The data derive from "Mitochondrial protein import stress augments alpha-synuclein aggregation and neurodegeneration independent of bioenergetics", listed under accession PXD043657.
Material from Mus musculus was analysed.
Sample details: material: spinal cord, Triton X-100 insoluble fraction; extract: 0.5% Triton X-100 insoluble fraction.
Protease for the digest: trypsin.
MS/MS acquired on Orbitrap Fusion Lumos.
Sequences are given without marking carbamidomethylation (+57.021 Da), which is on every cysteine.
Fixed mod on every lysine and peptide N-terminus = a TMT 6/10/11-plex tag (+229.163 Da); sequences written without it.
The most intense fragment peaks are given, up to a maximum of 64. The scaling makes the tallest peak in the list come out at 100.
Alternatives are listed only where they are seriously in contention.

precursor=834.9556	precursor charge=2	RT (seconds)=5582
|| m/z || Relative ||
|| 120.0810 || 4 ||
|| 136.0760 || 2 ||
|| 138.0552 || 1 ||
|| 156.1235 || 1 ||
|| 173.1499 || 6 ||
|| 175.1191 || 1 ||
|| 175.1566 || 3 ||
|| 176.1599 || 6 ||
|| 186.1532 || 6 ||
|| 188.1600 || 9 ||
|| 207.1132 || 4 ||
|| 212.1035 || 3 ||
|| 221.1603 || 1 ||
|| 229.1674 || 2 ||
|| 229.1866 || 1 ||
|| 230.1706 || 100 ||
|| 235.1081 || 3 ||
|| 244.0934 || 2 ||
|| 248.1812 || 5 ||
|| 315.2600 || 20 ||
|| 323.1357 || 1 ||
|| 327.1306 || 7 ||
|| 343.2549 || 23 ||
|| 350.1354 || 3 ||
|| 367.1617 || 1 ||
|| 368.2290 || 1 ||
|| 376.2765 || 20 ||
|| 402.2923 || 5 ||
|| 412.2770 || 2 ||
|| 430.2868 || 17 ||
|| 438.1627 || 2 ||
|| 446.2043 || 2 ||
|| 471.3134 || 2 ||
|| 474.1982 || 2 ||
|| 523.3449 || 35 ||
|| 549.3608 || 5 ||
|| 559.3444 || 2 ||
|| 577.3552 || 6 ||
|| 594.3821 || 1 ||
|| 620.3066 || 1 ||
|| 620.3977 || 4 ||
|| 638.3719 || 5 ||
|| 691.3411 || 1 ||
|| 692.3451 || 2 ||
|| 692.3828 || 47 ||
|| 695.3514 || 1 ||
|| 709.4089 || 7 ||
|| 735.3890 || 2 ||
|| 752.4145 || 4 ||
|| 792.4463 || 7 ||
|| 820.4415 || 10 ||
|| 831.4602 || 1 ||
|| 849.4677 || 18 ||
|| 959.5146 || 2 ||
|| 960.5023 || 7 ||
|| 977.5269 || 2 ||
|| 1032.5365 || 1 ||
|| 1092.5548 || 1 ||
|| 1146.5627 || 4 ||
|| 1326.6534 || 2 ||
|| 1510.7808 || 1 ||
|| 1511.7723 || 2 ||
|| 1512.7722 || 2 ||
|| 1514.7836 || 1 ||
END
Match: LSFDQPNDFK
ID confidence: 0.99
Modified residues: only the fixed ones | Elemental formula: C71[13C]8H119N15[15N]2O22 | Calculated monoisotopic mass: 1667.8925 Da | Error: +2.5 ppm | Intensity explained: 83% | Backbone bonds with an ion: 9 of 9 | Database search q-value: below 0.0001 | Organism: Mus musculus | Order not shown by the fragments: none
Fragment annotation:
230.17  intact tag
692.38  b4
523.34  y2
343.25  b1
315.26  a1
376.28  y1
849.47  y5
430.29  b2
820.44  b5
327.13  int(PND)
960.50  y6-NH3
792.45  a5
577.36  b3
638.37  y3
549.36  a3
402.29  a2
1146.56  b8
207.11  int(SF-CO)
120.08  imm(F)
752.41  y4
235.11  int(SF)
350.14  int(SFD)
212.10  int(PN)
959.51  y6-H2O
977.53  y6
1326.65  y9
412.28  b2-H2O
559.34  b3-H2O
735.39  y4-NH3
474.20  int(PNDF)
244.09  int(DQ)
1092.55  y7
831.46  y5-H2O